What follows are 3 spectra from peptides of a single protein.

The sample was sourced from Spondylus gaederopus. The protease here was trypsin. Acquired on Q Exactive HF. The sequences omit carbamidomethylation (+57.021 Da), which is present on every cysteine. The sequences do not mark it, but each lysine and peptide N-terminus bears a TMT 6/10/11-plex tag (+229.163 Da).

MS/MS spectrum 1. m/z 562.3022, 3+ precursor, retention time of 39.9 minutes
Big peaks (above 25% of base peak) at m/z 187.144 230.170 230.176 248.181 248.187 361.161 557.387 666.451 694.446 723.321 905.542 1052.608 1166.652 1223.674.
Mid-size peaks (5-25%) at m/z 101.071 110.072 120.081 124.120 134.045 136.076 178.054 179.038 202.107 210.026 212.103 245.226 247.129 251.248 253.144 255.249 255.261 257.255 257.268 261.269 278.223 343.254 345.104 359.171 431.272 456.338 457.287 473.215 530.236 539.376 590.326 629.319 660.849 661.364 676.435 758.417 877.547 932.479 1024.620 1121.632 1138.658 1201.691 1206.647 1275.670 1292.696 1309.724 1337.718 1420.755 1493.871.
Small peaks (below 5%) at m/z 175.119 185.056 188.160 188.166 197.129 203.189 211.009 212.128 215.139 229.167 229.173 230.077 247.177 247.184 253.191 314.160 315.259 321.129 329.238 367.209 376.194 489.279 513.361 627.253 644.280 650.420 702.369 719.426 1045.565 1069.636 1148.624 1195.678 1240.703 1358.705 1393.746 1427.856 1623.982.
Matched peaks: y1 = 134.05; y2 = 247.13; b1 = 343.25; b2 = 456.34; b3 = 557.39; b4 = 694.45; b6 = 905.54; b7 = 1052.61; b8 = 1166.65; b9 = 1223.67; b10 = 1337.72; b3-18 = 539.38; b4-18 = 676.44; b9-17 = 1206.65; b10-17^2 = 660.85; b11-18 = 1420.76; a1 = 315.26; a4 = 666.45; a6 = 877.55; a7 = 1024.62; a8 = 1138.66; a9 = 1195.68; a10 = 1309.72; int(PNF) = 359.17; int(PNFN) = 473.22; int(PNFNG) = 530.24; int(PNFNGN) = 644.28; imm. H = 110.07; imm. F = 120.08; cleaved tag = 230.17
Suggested sequence: IITHPNFNGNTLD
How sure: near certain, 99%

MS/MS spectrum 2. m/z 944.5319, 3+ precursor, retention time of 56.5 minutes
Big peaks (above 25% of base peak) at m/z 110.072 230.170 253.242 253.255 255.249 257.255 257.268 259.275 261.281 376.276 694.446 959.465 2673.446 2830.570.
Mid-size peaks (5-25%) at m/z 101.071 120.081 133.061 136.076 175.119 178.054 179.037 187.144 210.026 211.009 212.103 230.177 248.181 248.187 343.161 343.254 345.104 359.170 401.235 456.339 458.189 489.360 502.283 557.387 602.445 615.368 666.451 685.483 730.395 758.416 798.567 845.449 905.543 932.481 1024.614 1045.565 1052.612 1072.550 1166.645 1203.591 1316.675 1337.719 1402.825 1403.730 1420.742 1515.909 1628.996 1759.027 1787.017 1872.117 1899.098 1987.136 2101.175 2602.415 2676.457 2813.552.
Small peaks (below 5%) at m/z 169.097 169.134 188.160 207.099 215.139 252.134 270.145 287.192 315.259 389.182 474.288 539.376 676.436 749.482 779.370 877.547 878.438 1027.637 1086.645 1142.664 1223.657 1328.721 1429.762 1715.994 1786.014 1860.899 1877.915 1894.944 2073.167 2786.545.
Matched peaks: y1 = 175.12; y7 = 758.42; y8 = 845.45; y9 = 932.48; y10 = 1045.57; y11 = 1402.83; y12 = 1515.91; y13 = 1629.00; b1 = 287.19; b2 = 401.24; b3 = 502.28; b4 = 615.37; b5 = 730.40; b7 = 959.47; b8 = 1072.55; b9 = 1203.59; b10 = 1316.68; b11 = 1429.76; b12 = 1787.02; b14 = 1987.14; y3-17 = 359.17; a3 = 474.29; a12 = 1759.03; int(PAT-18) = 252.13; int(PAT) = 270.15; int(LDN) = 343.16; int(DND) = 345.10; int(LDND) = 458.19; cleaved tag = 230.17
Suggested sequence: GNTLDNDIMLIKLSSPATLNSR
How sure: near certain, 99%

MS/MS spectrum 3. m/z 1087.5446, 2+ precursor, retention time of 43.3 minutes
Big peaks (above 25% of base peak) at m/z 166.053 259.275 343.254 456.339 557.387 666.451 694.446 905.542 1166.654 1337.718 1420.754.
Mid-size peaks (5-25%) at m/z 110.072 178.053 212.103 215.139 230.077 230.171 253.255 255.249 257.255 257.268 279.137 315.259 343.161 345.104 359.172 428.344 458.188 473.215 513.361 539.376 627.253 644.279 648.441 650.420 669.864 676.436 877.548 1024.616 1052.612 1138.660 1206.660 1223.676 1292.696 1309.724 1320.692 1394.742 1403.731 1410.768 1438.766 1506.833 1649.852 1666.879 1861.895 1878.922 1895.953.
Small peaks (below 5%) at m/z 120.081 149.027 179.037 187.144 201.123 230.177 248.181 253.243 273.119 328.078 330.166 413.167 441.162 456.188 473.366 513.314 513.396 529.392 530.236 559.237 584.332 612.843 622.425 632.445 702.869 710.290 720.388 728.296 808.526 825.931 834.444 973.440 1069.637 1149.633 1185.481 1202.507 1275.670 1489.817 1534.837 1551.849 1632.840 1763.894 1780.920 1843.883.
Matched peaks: y1 = 166.05; y2 = 279.14; b1 = 343.25; b2 = 456.34; b3 = 557.39; b4 = 694.45; b6 = 905.54; b7 = 1052.61; b8 = 1166.65; b9 = 1223.68; b10 = 1337.72; b11 = 1438.77; b12 = 1551.85; b13 = 1666.88; b14 = 1780.92; b15 = 1895.95; y2-64 = 215.14; y3-64 = 330.17; y5-64 = 559.24; b3-18 = 539.38; b4-18 = 676.44; b8-17 = 1149.63; b10-17 = 1320.69; b11-18 = 1420.75; b12-17 = 1534.84; b13-17 = 1649.85; b14-17 = 1763.89; b15-17 = 1878.92; a1 = 315.26; a2 = 428.34; a3 = 529.39; a4 = 666.45; a6 = 877.55; a7 = 1024.62; a8 = 1138.66; a10 = 1309.72; a11 = 1410.77; int(PN) = 212.10; int(DN) = 230.08; int(GNT) = 273.12; int(LDN) = 343.16; int(DND) = 345.10; int(PNF) = 359.17; int(LDND) = 458.19; int(PNFN) = 473.22; int(PNFNG) = 530.24; int(PNFNGN) = 644.28; imm. H = 110.07; imm. F = 120.08; cleaved tag = 230.17
Suggested sequence: IITHPNFNGNTLDNDIM(ox)
How sure: near certain, 99%

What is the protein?
Trypsin (P00761, Sus scrofa).

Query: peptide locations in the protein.
IITHPNFNGNTLD (78-90), IITHPNFNGNTLDNDIM (78-94), GNTLDNDIMLIKLSSPATLNSR (86-107).

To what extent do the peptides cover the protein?
Residue count: 30 covered of 231 total (13%).